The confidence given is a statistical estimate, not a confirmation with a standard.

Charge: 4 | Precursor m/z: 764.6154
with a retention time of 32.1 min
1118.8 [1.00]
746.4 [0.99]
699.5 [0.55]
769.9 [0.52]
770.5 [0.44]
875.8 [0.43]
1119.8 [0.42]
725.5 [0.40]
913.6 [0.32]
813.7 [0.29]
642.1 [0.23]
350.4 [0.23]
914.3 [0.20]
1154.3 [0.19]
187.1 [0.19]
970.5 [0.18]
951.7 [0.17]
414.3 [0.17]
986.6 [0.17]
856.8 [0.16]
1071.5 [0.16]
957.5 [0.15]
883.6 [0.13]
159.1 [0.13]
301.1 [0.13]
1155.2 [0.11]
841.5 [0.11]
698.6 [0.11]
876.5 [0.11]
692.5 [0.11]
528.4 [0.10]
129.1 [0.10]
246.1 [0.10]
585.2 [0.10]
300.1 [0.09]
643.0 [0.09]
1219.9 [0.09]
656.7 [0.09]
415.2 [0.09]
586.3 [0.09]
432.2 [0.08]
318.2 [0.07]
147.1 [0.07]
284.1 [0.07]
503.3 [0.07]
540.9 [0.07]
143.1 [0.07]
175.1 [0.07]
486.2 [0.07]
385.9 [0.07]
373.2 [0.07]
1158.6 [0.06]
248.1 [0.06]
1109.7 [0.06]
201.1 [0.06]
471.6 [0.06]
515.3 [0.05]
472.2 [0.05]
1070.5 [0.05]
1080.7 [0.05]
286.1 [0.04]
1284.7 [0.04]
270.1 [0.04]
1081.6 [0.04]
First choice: VSMNGEMAPGDEEGKEKEGPAAAAPGPSLTK 99%
Modified residues: none | Matched intensity: 69% | Backbone bonds with an ion: 16 of 30 | Protein: LIM and calponin homology domains-containing protein 1 (Limch1, Q3UH68) | Protein's organism: Mus musculus
Matched peaks:
y1	147.1
y2	248.1
y7	699.5
y7++	350.4
y8	770.5
y8++	385.9
y9	841.5
y12	1080.7
y12++	540.9
y20+++	656.7
y22++	1070.5
y23++	1118.8
y23+++	746.4
y24++	1154.3
y24+++	769.9
y25++	1219.9
y25+++	813.7
y26+++	856.8
y27+++	875.8
y28+++	913.6
y30+++	986.6
b2	187.1
b3	318.2
b4	432.2
b30+++	970.5
y1-H2O	129.1
y5-NH3	528.4
y23-H2O++	1109.7
b3-H2O	300.1
b4-H2O	414.3
b5-NH3	472.2
b11-H2O	1071.5
a2	159.1
b10-NH3 or y29+++	957.5
y12 isotope	1081.6

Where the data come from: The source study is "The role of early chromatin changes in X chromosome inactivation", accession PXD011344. Organism(s): Mus musculus. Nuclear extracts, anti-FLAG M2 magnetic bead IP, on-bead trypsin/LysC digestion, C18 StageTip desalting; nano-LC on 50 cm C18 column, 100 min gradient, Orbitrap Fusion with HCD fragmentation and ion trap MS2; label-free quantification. Conditions of this sample: strain: TX1072 female embryonic stem cell line or derived clone; material: embryonic stem cell nuclear extract; extract: anti-FLAG immunoprecipitation, on-bead digest. Protease for the digest: trypsin. Instrument used: Orbitrap Fusion. Fragmentation used: HCD. Expect fragment mass errors of up to 0.5 m/z.